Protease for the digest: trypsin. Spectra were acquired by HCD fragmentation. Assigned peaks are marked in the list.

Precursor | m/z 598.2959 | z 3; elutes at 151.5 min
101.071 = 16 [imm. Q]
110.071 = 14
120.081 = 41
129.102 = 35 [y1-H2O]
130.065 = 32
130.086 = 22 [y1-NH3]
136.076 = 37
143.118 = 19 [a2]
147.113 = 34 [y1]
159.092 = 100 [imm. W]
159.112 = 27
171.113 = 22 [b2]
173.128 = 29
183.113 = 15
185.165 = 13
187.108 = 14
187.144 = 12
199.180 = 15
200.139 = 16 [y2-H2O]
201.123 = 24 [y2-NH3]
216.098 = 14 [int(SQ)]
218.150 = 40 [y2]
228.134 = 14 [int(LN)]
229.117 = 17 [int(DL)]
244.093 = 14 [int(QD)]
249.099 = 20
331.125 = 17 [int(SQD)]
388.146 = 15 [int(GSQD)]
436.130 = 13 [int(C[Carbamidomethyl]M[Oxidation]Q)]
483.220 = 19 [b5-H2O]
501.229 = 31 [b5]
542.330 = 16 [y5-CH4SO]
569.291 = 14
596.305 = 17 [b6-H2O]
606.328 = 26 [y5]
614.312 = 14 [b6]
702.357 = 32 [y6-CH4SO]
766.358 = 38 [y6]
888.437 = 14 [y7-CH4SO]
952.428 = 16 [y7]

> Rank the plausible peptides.
LGSQDLLNWC[Carbamidomethyl]M[Oxidation]QIAK
Confidence: very high, 99%

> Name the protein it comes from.
Receptor tyrosine-protein kinase erbB-2 (ERBB2, P04626), residues 817 to 831.

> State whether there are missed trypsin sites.
Zero.

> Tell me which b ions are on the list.
b2, b5 and b6.